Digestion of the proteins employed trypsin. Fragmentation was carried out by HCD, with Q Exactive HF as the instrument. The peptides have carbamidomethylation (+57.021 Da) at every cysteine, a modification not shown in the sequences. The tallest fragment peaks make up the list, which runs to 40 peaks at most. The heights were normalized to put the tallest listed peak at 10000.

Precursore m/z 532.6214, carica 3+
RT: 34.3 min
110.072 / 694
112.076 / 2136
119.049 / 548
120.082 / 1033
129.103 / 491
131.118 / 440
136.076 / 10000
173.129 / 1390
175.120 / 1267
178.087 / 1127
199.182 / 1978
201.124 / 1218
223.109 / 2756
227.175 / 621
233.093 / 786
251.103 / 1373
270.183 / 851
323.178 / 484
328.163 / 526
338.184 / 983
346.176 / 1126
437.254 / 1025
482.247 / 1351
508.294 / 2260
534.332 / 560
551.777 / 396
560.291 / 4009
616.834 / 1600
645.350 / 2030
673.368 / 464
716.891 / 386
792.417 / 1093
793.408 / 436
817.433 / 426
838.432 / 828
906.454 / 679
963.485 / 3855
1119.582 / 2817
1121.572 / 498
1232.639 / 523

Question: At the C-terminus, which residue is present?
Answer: R = arginine.

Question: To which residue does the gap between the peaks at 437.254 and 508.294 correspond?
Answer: The residue matching the gap of 71.040 is alanine (A), residue mass 71.037.

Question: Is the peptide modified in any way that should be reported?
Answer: Yes. Modification(s): formylation on K5.

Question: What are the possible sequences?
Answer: YSLIK[Formyl]GNFHAVYR (90%)

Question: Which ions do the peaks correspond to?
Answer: Imm-H = 110.072, Imm-F = 120.082, Imm-Y = 136.076, internal SL-CO = 173.129, y(1) = 175.120, internal LI-CO = 199.182, internal SL = 201.124, a(2) = 223.109, internal LI = 227.175, b(2)-H2O = 233.093, b(2) = 251.103, internal IK[Formyl] = 270.183, y(5)(2+) = 323.178, internal K[Formyl]GN = 328.163, y(2) = 338.184, b(3)-H2O = 346.176, y(3) = 437.254, y(8)(2+) = 482.247, y(4) = 508.294, y(9)-NH3(2+) = 551.777, y(9)(2+) = 560.291, y(10)(2+) = 616.834, y(5) = 645.350, y(11)(2+) = 673.368, y(12)(2+) = 716.891, y(6) = 792.417, y(7) = 906.454, y(8) = 963.485, y(9) = 1119.582

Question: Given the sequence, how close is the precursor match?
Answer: From the calculated m/z, 532.6158, an error of +10.5 ppm follows.

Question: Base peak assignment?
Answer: m/z 136.076 = Imm-Y; the immonium ion of tyrosine.

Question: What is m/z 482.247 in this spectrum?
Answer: m/z 482.247 is identified as y(8)(2+), representing the last 8 residues (GNFHAVYR), charge 2+.

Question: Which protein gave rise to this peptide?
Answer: Protein S100-A8 (S100A8, P05109), residues 19 to 31.